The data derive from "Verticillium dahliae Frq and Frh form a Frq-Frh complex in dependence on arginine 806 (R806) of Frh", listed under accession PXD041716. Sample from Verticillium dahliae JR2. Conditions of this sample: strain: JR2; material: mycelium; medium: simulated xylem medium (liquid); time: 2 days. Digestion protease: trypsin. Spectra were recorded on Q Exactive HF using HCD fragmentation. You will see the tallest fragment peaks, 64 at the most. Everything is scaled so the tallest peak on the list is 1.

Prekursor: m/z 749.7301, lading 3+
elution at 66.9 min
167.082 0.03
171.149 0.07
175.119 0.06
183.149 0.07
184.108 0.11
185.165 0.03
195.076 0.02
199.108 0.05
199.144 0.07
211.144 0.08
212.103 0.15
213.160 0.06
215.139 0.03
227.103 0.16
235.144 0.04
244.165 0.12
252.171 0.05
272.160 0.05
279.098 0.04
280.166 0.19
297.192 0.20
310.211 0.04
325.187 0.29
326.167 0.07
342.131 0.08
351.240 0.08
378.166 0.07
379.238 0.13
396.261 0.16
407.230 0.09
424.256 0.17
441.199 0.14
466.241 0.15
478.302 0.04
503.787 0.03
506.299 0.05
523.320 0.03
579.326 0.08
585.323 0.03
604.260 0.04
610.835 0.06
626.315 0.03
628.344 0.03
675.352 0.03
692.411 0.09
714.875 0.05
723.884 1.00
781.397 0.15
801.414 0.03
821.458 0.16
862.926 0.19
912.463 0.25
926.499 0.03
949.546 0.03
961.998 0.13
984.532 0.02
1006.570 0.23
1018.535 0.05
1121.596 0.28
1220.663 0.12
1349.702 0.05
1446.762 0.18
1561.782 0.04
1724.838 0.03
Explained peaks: y1 +R 175.119; y4 +SGF 466.241; y5 +I 579.326; y6 +L 692.411; y7 +E 821.458; y8 +K 949.546; y9 +G 1006.570; y9^2 503.787; y10 +D 1121.596; y11 +V 1220.663; y11^2 610.835; y12 +E 1349.702; y12^2 675.352; y13 +P 1446.762; y13^2 723.884; y14 +D 1561.782; y14^2 781.397; y15 +Y 1724.838; y15^2 862.926; y16^2 +V 912.463; y17^2 +V 961.998; y18^2 +L 1018.535; b2 +[Carbamidomethyl]-GP 212.103; b3 +L 325.187; b4 +V 424.256; b5 +V 523.320; b7 +YD 801.414; y13-18^2 714.875; a2 184.108; a3 297.192; a4 396.261; int VV-28 171.149; int PL-28 183.149; int LV-28 185.165; int PE-28 199.108; int VV 199.144; int PL 211.144; int LV 213.160; int PE 227.103; int YD 279.098; int PLV 310.211; int DPE 342.131; int VYD 378.166; int DPEV 441.199; int PEVDGK 626.315
Candidate: [Carbamidomethyl]-GPLVVYDPEVDGKELISGFR
Est. probability: 0.55